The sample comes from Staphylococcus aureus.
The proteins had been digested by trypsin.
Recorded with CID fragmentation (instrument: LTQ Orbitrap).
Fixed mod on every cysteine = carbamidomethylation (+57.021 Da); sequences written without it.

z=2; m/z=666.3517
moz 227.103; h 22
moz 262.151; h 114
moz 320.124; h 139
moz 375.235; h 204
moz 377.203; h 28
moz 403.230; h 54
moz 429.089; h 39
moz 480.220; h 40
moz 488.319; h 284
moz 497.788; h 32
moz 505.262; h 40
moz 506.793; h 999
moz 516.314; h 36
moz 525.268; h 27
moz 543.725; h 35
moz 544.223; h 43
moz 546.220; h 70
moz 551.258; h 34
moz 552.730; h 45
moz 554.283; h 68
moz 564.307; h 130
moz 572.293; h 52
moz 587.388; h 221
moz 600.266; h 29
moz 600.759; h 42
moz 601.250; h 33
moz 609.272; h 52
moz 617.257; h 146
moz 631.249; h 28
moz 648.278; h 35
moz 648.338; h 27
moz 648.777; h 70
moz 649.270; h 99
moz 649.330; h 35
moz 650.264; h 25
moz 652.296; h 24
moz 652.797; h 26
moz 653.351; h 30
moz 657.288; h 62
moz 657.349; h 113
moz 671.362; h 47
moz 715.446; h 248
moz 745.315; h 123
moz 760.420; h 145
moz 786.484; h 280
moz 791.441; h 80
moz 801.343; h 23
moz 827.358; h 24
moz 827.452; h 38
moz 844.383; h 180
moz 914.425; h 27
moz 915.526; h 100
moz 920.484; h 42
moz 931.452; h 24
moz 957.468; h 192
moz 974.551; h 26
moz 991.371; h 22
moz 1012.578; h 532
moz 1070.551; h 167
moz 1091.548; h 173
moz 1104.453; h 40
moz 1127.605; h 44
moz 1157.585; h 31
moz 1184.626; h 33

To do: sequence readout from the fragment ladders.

Precursor m/z = 666.3517, charge = 2+, neutral mass = 1330.689 Da.

y series read C-terminus first; origin at water plus a proton (19.018):
y2 262.151: +243.133 = a gap (could be D + K, or R + S, in either order)
y3 375.235: +113.084 = L/I
y4 488.319: +113.084 = L/I
y5 587.388: +99.069 = V
y6 715.446: +128.058 = Q
y7 786.484: +71.038 = A
y8 915.526: +129.042 = E
y9 1012.578: +97.052 = P
y10 1127.605: +115.027 = D
y11 1184.626: +57.021 = G
Whole peptide (MH+) minus the last y ion: 147.07 = F

Take a proton (1.007) as the start and read the b series from the N-terminus:
b 320.124: +319.117 = a gap that this step does not resolve
b 546.220: +226.096 = a gap (could be E + P, in either order)
b 617.257: +71.037 = A
b 745.315: +128.058 = Q
b 844.383: +99.068 = V
b 957.468: +113.085 = L/I
b 1070.551: +113.083 = L/I
b 1157.585: +87.034 = S
Remaining mass between the last b ion and MH+ - H2O: 156.10 = R

Match = FGDPEAQVLLSR, mass (calc.) = 1330.688 Da. These steps cannot tell L from I.

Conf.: 99%
Annotation: {"y(2)+ +SR": 262.15, "y(3)+ +L": 375.24, "y(4)+ +L": 488.32, "y(5)+ +V": 587.39, "y(6)+ +Q": 715.45, "y(7)+ +A": 786.48, "y(8)+ +E": 915.53, "y(9)+ +P": 1012.58, "y(9)++": 506.79, "y(10)+ +D": 1127.61, "y(10)++": 564.31, "y(11)+ +G": 1184.63, "b(3)+ +FGD": 320.12, "b(5)+ +PE": 546.22, "b(6)+ +A": 617.26, "b(7)+ +Q": 745.32, "b(8)+ +V": 844.38, "b(9)+ +L": 957.47, "b(10)+ +L": 1070.55, "b(11)+ +S": 1157.59, "y(9)-H2O++": 497.79, "b(8)-NH3+": 827.36, "prec-H2O++": 657.35, "PE internal": 227.10, "PEAQV internal": 525.27}